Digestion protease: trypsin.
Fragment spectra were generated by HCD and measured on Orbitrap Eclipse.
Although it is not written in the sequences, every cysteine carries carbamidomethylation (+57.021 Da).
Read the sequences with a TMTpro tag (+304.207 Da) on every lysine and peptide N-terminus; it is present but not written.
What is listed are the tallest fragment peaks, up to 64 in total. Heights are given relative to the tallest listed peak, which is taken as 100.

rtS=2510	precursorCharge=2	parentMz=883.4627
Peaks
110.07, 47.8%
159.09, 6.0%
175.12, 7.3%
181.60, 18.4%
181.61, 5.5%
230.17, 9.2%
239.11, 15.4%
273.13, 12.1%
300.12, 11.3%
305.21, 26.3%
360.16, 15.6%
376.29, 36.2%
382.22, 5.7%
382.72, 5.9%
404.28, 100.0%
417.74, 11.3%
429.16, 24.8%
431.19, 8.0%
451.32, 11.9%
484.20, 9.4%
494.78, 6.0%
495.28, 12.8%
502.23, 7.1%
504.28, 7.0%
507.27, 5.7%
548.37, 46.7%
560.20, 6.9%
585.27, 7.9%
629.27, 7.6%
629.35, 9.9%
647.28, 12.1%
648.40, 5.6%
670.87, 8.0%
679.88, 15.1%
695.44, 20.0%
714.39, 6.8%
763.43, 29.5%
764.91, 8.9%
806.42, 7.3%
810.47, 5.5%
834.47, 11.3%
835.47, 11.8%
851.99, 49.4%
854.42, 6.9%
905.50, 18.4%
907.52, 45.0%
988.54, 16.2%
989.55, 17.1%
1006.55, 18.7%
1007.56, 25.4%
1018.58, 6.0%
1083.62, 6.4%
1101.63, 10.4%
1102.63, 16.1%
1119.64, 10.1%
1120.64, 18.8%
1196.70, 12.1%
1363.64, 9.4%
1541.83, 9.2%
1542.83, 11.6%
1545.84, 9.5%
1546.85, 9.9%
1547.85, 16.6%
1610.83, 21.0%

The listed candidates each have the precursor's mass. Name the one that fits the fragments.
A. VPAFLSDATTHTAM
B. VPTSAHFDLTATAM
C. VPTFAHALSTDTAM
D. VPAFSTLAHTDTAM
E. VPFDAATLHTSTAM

Option E. Matches among the b and y ions: 2 for A, 2 for B, 2 for C, 3 for D and 8 for E.

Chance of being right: 0.99
Peak identities:
110.07 → imm H
305.21 → whole tag
360.16 → PFD internal
376.29 → a1
404.28 → b1
431.19 → PFDA internal
502.23 → PFDAA internal
629.27 → y6-18
647.28 → y6
648.40 → b3
763.43 → b4
834.47 → b5
835.47 → b5+i
905.50 → b6
988.54 → b7-18
989.55 → b7-18+i
1006.55 → b7
1101.63 → b8-18
1119.64 → b8